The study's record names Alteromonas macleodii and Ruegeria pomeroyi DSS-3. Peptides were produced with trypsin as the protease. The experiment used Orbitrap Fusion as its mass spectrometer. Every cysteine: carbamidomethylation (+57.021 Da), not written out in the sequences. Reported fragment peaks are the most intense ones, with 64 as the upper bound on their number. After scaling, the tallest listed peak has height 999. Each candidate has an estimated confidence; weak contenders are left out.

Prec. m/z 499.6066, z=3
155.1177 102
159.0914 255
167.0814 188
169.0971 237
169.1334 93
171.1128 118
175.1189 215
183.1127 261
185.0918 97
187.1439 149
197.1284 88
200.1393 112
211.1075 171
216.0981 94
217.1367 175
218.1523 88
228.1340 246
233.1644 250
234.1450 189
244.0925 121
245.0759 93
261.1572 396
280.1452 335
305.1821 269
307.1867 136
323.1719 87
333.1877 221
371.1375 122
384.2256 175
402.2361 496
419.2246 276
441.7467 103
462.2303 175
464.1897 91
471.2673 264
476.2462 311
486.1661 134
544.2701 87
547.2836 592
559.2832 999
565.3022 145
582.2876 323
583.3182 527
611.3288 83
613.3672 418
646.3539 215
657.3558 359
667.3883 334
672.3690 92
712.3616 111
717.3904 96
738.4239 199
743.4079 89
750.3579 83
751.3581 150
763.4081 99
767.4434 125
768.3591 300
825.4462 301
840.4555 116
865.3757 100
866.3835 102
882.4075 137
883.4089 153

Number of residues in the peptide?
15 residues long.

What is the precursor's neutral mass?
Taking the proton mass 1.00728 off the m/z and then multiplying by 3 gives 1495.798 Da.

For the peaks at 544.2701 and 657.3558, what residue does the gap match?
The step is 113.0857; leucine or isoleucine (L/I) has residue mass 113.0841 and matches it.

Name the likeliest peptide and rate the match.
KGEAASLPALPEGTR (prob. 99%)

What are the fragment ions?
169.0971 = b2-NH3, 175.1189 = y1, 185.0918 = b4-NH3^2, 280.1452 = y5^2, 333.1877 = y3, 462.2303 = y4, 544.2701 = b6, 559.2832 = y5, 583.3182 = y12-NH3^2, 611.3288 = b13^2, 657.3558 = b7, 672.3690 = y6, 743.4079 = y7, 825.4462 = b9, 840.4555 = y8
Another precursor seems to contribute: EMQDEFAVASQNK/3 at m/z 499.56, with 261.1572 = y2, 476.2462 = y4, 547.2836 = y5, 646.3539 = y6, 717.3904 = y7